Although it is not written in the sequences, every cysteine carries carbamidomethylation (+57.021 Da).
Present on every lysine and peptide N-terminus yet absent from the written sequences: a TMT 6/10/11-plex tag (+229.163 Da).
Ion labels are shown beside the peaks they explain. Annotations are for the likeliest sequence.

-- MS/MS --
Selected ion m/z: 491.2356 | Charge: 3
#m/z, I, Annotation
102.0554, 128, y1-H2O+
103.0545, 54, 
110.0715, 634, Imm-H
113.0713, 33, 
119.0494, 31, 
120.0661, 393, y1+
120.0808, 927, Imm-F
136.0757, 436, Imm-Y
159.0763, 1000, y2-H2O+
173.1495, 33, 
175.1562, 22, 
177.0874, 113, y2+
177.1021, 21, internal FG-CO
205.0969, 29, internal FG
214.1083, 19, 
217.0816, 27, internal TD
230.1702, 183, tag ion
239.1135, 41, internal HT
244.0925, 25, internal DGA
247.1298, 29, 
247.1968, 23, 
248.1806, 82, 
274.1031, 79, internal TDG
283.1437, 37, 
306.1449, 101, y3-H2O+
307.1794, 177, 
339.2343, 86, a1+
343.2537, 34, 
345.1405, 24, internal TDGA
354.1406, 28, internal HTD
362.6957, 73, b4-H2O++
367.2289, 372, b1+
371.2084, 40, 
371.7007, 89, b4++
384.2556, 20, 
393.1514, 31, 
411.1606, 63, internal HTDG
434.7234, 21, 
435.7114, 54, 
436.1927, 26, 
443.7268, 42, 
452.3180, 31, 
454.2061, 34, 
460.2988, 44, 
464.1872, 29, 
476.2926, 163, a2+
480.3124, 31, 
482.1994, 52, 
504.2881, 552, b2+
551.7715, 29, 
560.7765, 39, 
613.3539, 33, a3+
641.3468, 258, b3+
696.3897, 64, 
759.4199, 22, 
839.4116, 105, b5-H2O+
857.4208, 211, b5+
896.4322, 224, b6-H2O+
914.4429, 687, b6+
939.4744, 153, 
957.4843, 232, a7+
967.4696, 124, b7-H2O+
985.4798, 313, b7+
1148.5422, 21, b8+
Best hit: HHHTDGAYFGT
ID confidence: 99%
Mods: only the fixed ones | Elemental formula: C63[13C]4H91N18[15N]O19 | Calculated mass: 1470.6843 Da | Precursor error: +0.4 ppm | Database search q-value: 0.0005 | From protein: Casein kinase II subunit beta (CSNK2B, P67870) | Location: 151-161 | Taxon: Homo sapiens | Precursor neutral mass: 1470.685 Da | Termini: one end was not made by the enzyme

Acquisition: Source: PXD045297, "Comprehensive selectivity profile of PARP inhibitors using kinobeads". The biological material was derived from Homo sapiens. Sample conditions: material: lysate mix of HEK293, K-562, HepG2 cells and placenta; method: kinobeads pull-down, TMT labelled. Protease for the digest: trypsin.